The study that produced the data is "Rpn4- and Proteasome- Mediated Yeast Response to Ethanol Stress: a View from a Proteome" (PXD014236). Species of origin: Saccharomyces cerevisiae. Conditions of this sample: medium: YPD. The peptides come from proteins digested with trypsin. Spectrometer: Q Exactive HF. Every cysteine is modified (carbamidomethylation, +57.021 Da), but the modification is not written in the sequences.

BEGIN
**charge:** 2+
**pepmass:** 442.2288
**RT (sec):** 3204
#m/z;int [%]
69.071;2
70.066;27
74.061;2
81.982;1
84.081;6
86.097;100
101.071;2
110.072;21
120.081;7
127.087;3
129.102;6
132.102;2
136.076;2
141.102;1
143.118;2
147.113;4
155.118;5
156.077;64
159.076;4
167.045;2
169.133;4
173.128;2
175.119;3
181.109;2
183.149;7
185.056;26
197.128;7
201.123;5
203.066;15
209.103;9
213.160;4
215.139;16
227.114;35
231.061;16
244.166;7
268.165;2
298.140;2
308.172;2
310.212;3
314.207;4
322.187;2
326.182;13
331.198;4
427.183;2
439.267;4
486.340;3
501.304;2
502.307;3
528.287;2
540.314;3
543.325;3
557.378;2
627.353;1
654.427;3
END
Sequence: DDLTIVAH
How sure: confident
Also possible: none found
Formula: C38H62N10O14 | Monoisotopic mass: 882.4447 Da | Bonds covered: 6 of 7 | Protein's organism: Saccharomyces cerevisiae | Measured neutral mass: 882.443 Da | Peptide ends: one end was not made by the enzyme
What each peak is:
- Imm-T, 74.06
- Imm-L/I, 86.10
- Imm-H, 110.07
- y1, 156.08
- int. LT-H2O, 197.13
- a2, 203.07
- y2-H2O, 209.10
- int. IV, 213.16
- int. LT, 215.14
- y2, 227.11
- b2, 231.06
- y3-H2O, 308.17
- int. TIV, 314.21
- y3, 326.18
- b4-H2O, 427.18
- y4, 439.27
- y5, 540.31